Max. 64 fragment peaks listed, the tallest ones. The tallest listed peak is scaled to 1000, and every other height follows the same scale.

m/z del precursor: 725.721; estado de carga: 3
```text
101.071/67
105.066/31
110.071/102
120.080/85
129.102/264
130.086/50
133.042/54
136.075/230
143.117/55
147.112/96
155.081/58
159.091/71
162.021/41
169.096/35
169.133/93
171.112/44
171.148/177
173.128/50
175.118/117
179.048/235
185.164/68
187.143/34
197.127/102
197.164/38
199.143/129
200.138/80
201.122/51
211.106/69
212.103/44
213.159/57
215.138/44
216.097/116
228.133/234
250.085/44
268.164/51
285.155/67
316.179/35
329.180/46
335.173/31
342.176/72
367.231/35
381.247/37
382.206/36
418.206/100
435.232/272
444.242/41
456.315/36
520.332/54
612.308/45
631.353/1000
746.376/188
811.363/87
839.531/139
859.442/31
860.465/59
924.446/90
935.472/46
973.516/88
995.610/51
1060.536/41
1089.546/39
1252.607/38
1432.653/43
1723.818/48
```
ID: KITLSSTM(ox)GPGINLDPVPYR
Conf.: very likely, 90%
Elemental formula: C96H159N25O30S
Cleavages seen: 8 of 19
Order not shown by the fragments: K1-L4, S5-G9, P10-G11, N13-L14, P16-V17, P18-Y19
Peak assignments: imm(Y) at 136.08, y1 at 175.12, internal GPG at 212.10, internal PGI at 268.16, internal GIN at 285.16, y5^2+ at 316.18, internal PGIN at 382.21, y3-17 at 418.21, y3 at 435.23, b4 at 456.32, y5 at 631.35, y6 at 746.38, b9 at 935.47, y8 at 973.52, b11 at 1089.55

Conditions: Proteolysis: trypsin. Acquisition instrument: Q Exactive. Fragment m/z values are singly charged equivalents where a charge could be assigned, and as recorded otherwise.